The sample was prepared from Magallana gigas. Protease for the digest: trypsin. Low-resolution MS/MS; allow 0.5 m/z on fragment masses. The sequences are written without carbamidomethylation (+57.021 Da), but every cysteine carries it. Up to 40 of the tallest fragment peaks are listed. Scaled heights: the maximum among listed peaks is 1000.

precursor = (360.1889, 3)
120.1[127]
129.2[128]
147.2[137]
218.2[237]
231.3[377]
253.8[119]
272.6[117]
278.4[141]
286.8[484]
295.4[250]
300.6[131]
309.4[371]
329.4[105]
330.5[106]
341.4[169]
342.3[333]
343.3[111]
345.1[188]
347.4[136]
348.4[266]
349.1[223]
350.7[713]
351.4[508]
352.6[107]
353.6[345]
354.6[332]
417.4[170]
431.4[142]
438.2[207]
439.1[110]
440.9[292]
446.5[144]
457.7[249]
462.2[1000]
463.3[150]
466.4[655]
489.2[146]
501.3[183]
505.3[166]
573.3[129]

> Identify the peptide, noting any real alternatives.
FKNVQDEAK
Match probability: 0.99

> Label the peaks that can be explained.
immonium F 120.1, y1 147.2, y2 218.2, b5++ 309.4, y6++ 345.1, b7++ 431.4, y4 462.2, y4 isotope 463.3, y8++ 466.4, b4 489.2

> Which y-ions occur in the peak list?
y1, y2, y4, y6 and y8.

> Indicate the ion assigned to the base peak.
The ion y4 gives the peak at m/z 462.2; it corresponds to the last 4 residues (DEAK), charge 1+.